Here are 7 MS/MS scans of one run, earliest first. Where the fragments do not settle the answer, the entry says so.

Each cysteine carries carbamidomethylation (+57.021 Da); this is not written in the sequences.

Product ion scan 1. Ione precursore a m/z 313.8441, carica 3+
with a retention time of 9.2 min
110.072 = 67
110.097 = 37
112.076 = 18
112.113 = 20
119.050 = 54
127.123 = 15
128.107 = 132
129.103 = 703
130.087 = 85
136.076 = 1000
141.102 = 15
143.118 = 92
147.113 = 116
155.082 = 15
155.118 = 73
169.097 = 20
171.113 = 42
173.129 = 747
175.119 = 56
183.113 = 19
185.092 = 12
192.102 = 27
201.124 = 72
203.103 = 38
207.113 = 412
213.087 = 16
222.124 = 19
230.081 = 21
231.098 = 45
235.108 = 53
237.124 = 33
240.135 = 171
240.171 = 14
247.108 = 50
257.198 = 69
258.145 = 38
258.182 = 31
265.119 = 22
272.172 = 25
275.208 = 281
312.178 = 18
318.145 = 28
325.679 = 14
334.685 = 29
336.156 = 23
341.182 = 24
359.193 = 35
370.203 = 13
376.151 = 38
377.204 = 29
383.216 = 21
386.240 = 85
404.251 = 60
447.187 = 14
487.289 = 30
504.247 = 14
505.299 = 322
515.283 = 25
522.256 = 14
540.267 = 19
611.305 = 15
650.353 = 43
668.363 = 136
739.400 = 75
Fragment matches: 129.103 -> y1-H2O, 130.087 -> y1-NH3, 136.076 -> immonium Y, 143.118 -> internal VA-CO, 147.113 -> y1, 171.113 -> internal VA, 173.129 -> a2, 183.113 -> b2-H2O, 201.124 -> b2, 203.103 -> internal TE-CO, 207.113 -> internal AY-CO, 213.087 -> internal TE-H2O, 231.098 -> internal TE, 235.108 -> internal AY, 237.124 -> internal YT-CO, 240.135 -> internal EK-H2O, 247.108 -> internal YT-H2O, 257.198 -> y2-H2O, 258.145 -> internal EK, 258.182 -> y2-NH3, 265.119 -> internal YT, 275.208 -> y2, 318.145 -> internal AYT-H2O, 325.679 -> y5-H2O++, 334.685 -> y5++, 336.156 -> internal AYT, 341.182 -> internal TEK-H2O, 359.193 -> internal TEK, 370.203 -> y6++, 386.240 -> y3-H2O, 404.251 -> y3, 487.289 -> y4-H2O, 505.299 -> y4, 522.256 -> internal YTEK, 650.353 -> y5-H2O, 668.363 -> y5, 739.400 -> y6
Ranked matches:
* TVAYTEKK (secure, 99%)
Molecular formula: C42H70N10O14
Theoretical neutral mass: 938.5073 Da
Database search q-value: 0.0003
Source protein: Protein disulfide-isomerase A3 (Pdia3, P27773)
Species: Mus musculus
Neutral mass: 938.510 Da
Order not shown by the fragments: T1-V2

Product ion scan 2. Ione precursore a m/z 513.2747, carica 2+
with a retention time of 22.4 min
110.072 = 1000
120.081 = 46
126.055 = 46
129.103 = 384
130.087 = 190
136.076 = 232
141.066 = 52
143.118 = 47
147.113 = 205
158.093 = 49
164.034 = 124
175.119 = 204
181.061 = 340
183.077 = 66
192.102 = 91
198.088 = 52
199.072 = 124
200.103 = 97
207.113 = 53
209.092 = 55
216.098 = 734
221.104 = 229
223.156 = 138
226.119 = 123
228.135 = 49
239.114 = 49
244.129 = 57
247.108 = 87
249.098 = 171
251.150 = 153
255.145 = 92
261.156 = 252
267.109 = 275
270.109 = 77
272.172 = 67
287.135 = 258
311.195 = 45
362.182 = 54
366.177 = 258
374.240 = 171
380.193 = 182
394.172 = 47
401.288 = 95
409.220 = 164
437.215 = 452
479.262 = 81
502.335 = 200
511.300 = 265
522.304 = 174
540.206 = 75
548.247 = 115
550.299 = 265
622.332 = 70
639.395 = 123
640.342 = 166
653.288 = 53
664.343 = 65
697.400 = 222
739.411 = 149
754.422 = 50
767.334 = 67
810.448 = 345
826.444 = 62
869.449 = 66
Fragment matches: 158.093 -> y1-NH3, 175.119 -> y1, 183.077 -> b2-NH3, 200.103 -> b2, 228.135 -> y4-NH3++, 255.145 -> y2-NH3, 272.172 -> y2, 697.400 -> y6, 826.444 -> y7
Ranked matches:
* AQEPQLSPR (probable, 90%)
Molecular formula: C43H72N14O15
Theoretical neutral mass: 1024.5302 Da
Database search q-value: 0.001
Source protein: Epidermal growth factor receptor kinase substrate 8-like protein 1 (Eps8l1, Q8R5F8)
Species: Mus musculus
Neutral mass: 1024.535 Da
Order not shown by the fragments: A1-Q2, P4-S7

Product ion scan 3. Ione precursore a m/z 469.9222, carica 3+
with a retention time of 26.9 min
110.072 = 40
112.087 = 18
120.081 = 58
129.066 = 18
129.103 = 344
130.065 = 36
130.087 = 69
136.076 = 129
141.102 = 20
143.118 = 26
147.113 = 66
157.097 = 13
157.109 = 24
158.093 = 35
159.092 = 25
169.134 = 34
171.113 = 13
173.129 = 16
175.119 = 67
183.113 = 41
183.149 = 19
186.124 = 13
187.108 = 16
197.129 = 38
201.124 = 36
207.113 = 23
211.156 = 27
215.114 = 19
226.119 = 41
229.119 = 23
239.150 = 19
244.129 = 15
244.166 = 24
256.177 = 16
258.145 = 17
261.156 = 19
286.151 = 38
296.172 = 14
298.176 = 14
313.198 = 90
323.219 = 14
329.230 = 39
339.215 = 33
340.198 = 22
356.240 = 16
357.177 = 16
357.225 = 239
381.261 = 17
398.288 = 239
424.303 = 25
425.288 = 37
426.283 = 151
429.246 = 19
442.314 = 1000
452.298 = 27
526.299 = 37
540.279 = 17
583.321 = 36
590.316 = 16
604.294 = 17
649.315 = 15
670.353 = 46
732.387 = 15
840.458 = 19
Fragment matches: 120.081 -> immonium F, 129.103 -> y1-H2O, 130.087 -> y1-NH3, 147.113 -> y1, 258.145 -> y2-H2O, 604.294 -> y5, 732.387 -> y6
Ranked matches:
* VKVSFDKDVNEK (probable, 85%)
Molecular formula: C62H102N16O21
Theoretical neutral mass: 1406.7405 Da
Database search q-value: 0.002
Source protein: Signal transducer and activator of transcription (Stat1, A0A087WSP5)
Species: Mus musculus
Neutral mass: 1406.745 Da
Order not shown by the fragments: V1-D6, D8-E11
Likely interfering peptide: VGLSGPPGAGK (2+, m/z 470.27): 157.097 -> b2, 429.246 -> y5, 526.299 -> y6, 583.321 -> y7, 670.353 -> y8, 840.458 -> y10

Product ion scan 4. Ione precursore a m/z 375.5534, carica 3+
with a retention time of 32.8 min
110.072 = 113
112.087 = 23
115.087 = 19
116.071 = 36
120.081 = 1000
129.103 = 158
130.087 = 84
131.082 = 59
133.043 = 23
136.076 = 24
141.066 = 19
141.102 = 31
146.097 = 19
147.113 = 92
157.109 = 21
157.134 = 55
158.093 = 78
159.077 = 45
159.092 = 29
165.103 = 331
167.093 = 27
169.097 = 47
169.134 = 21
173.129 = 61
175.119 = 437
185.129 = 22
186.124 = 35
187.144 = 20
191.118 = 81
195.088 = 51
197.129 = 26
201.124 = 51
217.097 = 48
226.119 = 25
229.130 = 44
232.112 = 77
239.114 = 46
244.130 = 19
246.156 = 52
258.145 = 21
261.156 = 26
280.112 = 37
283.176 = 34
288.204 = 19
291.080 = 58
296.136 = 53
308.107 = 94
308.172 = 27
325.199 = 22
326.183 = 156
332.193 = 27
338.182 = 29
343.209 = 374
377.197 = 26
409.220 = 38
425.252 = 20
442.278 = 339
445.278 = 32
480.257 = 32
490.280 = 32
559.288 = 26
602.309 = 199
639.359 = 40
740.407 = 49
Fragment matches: 110.072 -> immonium H, 129.103 -> y1-H2O, 130.087 -> y1-NH3, 131.082 -> y2++, 147.113 -> y1, 173.129 -> a2, 201.124 -> b2, 244.130 -> y2-NH3, 261.156 -> y2, 332.193 -> y3, 445.278 -> y4, 639.359 -> y6, 740.407 -> y7
Ranked matches:
* ISALTGHLANK (probable, 90%)
Molecular formula: C49H85N15O15
Theoretical neutral mass: 1123.6350 Da
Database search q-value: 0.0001
Source protein: Ankycorbin (Rai14, Q9EP71)
Species: Mus musculus
Neutral mass: 1123.638 Da
Order not shown by the fragments: I1-S2, A3-L4, G6-H7

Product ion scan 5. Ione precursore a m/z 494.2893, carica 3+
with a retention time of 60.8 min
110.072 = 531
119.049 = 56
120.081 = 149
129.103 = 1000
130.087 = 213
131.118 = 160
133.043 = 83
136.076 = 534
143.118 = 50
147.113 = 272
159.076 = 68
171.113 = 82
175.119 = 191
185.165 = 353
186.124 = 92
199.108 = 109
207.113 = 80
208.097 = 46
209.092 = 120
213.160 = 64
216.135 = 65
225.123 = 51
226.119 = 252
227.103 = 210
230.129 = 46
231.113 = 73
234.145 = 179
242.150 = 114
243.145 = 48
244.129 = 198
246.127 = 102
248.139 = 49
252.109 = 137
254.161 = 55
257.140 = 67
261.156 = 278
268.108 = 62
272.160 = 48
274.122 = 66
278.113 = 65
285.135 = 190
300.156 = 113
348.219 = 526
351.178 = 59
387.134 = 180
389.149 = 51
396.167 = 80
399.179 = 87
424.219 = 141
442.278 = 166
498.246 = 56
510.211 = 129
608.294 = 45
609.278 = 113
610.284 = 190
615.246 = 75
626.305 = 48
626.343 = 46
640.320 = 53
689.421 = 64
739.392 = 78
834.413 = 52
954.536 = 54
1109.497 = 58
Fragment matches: 110.072 -> immonium H, 129.103 -> y1-H2O, 130.087 -> y1-NH3, 147.113 -> y1, 185.165 -> a2, 213.160 -> b2, 216.135 -> y2-H2O, 234.145 -> y2, 272.160 -> internal SLA, 626.343 -> y12-NH3++, 689.421 -> y7, 954.536 -> y9
Ranked matches:
* LVQSVHQSLAALSK (probable, 90%)
Molecular formula: C65H113N19O20
Theoretical neutral mass: 1479.8409 Da
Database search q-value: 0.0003
Source protein: Cytoplasmic dynein 2 heavy chain 1 (Dync2h1, Q45VK7)
Species: Mus musculus
Neutral mass: 1479.846 Da
Order not shown by the fragments: L1-V2, Q3-V5, H6-Q7, S8-L12

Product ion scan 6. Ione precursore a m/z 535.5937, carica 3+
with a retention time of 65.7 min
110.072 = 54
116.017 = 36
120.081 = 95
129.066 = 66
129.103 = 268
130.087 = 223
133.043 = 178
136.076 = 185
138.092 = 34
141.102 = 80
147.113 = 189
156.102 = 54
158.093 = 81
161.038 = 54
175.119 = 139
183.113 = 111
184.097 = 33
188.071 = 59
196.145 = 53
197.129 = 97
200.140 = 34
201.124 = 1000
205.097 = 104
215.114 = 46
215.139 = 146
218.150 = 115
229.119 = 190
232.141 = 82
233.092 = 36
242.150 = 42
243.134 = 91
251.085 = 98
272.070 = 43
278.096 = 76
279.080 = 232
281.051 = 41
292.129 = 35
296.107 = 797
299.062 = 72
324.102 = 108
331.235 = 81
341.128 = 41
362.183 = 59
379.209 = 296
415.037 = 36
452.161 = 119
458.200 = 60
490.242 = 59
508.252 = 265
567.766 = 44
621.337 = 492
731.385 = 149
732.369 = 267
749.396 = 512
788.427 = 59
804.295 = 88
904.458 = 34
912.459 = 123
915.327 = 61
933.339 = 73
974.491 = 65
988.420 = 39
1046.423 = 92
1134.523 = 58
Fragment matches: 129.103 -> y1-H2O, 130.087 -> y1-NH3, 138.092 -> y2++, 147.113 -> y1, 201.124 -> a2, 229.119 -> b2
Ranked matches:
* DLDLNMAEIWEQK (uncertain, 45%)
* NYNECIRHETIR (outside chance, 5%)
The evidence is split between these peptides.
Neutral mass: 1603.759 Da

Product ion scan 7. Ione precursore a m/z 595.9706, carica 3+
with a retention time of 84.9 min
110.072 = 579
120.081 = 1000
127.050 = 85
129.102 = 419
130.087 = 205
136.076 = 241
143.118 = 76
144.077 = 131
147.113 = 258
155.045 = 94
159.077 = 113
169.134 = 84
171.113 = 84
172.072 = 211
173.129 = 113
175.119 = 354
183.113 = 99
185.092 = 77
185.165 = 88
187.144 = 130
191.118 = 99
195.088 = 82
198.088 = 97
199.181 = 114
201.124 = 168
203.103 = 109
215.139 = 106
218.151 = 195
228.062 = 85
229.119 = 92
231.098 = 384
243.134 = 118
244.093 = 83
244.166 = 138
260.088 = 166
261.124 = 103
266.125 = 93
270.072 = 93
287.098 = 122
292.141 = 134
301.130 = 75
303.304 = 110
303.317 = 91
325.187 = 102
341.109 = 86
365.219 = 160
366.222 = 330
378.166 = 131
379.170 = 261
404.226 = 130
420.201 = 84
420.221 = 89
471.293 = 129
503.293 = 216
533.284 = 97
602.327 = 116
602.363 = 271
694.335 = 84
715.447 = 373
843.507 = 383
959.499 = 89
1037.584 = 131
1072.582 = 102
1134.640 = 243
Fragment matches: 110.072 -> immonium H, 120.081 -> immonium F, 144.077 -> a2, 155.045 -> b2-NH3, 172.072 -> b2, 173.129 -> internal VT-CO, 175.119 -> y1, 183.113 -> internal VT-H2O, 195.088 -> internal GH, 201.124 -> internal VT, 244.093 -> internal GDA, 266.125 -> internal HQ, 270.072 -> b3-NH3, 287.098 -> b3, 292.141 -> internal PGH, 341.109 -> b4-NH3, 404.226 -> y3, 420.201 -> internal PGHQ, 503.293 -> y4, 533.284 -> internal PGHQL, 602.363 -> y5, 715.447 -> y6, 843.507 -> y7, 1037.584 -> y9, 1134.640 -> y10
Ranked matches:
* NGDAFFPGHQLVVTQR (probable, 90%)
Molecular formula: C80H120N24O23
Theoretical neutral mass: 1784.8958 Da
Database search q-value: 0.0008
Source protein: Doublecortin domain containing 2b (Dcdc2b, F7BCK0)
Species: Mus musculus
Neutral mass: 1784.890 Da
Order not shown by the fragments: N1-G2, A4-F6, G8-H9, T14-Q15

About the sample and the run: The material is from Mus musculus. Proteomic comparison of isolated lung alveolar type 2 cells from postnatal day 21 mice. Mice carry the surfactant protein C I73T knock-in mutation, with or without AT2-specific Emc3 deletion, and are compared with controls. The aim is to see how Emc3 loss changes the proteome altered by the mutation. AT2 cells isolated, proteins extracted by MPLEx, reduced, alkylated, trypsin digested, C18 desalted; nanoLC (70 cm C18) on Q Exactive HF-X, data-dependent HCD, label-free. The sample: strain: C57BL/6J; material: isolated lung alveolar type 2 cells; genotype: Sftpc I73T knock-in (I73T/CreERT). Proteolytic enzyme: trypsin. The method of fragmentation was HCD.